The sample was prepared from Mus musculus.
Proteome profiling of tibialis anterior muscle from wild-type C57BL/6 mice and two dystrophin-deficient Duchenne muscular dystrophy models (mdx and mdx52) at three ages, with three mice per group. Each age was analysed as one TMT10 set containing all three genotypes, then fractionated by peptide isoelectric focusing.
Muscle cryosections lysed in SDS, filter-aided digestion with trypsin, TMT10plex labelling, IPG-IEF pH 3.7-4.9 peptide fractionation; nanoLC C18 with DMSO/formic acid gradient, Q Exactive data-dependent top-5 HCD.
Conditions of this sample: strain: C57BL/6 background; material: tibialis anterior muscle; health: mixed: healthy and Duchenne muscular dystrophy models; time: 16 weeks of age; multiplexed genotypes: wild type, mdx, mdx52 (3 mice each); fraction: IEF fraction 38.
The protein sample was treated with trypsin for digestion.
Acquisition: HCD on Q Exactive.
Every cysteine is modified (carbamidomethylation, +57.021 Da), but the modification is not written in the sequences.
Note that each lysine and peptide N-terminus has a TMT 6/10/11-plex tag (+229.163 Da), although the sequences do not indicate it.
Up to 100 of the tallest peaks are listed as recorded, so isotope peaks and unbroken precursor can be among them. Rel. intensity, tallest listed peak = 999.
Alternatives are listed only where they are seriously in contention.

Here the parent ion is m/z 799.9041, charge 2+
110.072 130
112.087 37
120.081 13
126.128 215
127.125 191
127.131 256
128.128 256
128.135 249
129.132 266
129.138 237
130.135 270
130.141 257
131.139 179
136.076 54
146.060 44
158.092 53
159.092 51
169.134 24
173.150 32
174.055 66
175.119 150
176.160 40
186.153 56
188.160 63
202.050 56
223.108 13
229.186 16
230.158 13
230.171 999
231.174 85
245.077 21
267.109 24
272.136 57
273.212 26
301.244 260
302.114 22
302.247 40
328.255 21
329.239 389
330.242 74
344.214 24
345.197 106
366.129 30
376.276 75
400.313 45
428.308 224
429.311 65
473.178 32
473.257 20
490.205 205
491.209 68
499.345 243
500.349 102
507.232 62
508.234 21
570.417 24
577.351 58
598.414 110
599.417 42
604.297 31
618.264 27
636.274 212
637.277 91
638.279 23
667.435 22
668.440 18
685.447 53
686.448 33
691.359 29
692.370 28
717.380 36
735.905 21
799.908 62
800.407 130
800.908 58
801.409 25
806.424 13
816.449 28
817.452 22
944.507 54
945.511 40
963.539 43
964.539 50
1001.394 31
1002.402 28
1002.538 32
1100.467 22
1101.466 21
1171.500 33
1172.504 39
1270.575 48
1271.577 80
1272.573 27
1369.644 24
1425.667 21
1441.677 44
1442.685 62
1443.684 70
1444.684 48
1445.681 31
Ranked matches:
  VVAVSYDEW(diox)NR | highly likely, 90%
Theoretical neutral mass: 1597.7939 Da
Bond coverage: 8 of 10
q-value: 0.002
Measured neutral mass: 1597.794 Da
Residues the ladder does not order: Y6-D7, W9-N10
Peak labels:
imm. R-NH3 112.087
reporter 126.128
reporter 127.125
reporter 127.131
reporter 128.128
reporter 128.135
reporter 129.132
reporter 129.138
reporter 130.135
reporter 130.141
reporter 131.139
imm. Y 136.076
y1-NH3+ 158.092
imm. W 159.092
y1+ 175.119
whole tag 230.171
whole tag iso1 231.174
int(DE) 245.077
y2-NH3+ 272.136
a1+ 301.244
a1+ iso1 302.247
b1+ 329.239
b1+ iso1 330.242
int(SYD) 366.129
a2+ 400.313
b2+ 428.308
b2+ iso1 429.311
y3-NH3+ 490.205
y3-NH3+ iso1 491.209
b3+ 499.345
b3+ iso1 500.349
y3+ 507.232
y3+ iso1 508.234
a4+ 570.417
b4+ 598.414
b4+ iso1 599.417
y4-H2O+ 618.264
y4+ 636.274
y4+ iso1 637.277
y4+ iso2 638.279
b5-H2O+ 667.435
b5-H2O+ iso1 668.440
b5+ 685.447
b5+ iso1 686.448
precursor++ 799.908
b7+ 963.539
b7+ iso1 964.539
y7+ 1001.394
y7+ iso1 1002.402
y8+ 1100.467
y8+ iso1 1101.466
y9+ 1171.500
y9+ iso1 1172.504
y10+ 1270.575